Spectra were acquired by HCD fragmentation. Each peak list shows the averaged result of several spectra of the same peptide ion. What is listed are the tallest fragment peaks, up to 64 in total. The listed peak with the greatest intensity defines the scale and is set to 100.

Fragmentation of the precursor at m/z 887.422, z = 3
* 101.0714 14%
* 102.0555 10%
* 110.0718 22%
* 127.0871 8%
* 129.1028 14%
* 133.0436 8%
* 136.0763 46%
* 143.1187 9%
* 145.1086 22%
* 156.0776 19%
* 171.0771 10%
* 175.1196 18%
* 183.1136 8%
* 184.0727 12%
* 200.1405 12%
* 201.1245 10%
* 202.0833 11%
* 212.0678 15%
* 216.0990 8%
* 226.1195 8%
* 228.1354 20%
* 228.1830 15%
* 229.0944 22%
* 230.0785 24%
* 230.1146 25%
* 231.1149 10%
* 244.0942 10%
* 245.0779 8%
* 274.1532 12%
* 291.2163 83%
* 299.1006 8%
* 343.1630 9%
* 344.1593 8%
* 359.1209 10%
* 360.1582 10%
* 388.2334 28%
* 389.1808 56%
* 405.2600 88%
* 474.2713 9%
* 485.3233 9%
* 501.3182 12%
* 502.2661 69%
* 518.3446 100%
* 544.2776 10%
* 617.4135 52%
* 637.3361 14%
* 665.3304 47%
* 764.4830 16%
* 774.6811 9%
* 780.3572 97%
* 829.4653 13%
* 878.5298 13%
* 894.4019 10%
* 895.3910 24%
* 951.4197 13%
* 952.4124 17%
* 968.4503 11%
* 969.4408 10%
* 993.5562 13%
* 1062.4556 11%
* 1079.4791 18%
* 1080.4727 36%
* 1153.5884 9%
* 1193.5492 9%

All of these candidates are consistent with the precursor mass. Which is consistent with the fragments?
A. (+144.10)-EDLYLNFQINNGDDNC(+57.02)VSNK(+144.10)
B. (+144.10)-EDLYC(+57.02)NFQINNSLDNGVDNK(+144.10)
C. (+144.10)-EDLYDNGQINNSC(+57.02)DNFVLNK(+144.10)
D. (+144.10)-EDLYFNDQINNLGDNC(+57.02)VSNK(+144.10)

Answer: C
Matches among the b and y ions: 6 for A, 6 for B, 16 for C and 6 for D.

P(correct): 99%
Ions assigned: y3 518.3446 | b5 780.3572 | y2 405.2600 | y1 291.2163 | b3 502.2661 | b2 389.1808 | y4 617.4135 | b4 665.3304 | Imm-Y 136.0763 | y2-NH3 388.2334 | internal DN 230.0785 | whole tag 145.1086 | internal NN 229.0944 | internal IN 228.1354 | b8 1079.4791 | y5 764.4830 | Imm-Q 101.0714 | a4 637.3361 | y6 878.5298 | y7 993.5562 | b7 951.4197 | internal NS-H2O 184.0727 | y3-NH3 501.3182 | internal IN-CO 200.1405 | b1 274.1532 | internal NS 202.0833 | b8-NH3 1062.4556 | Imm-E 102.0555 | b6 894.4019 | y8 1153.5884 | a3 474.2713 | Imm-C(cam) 133.0436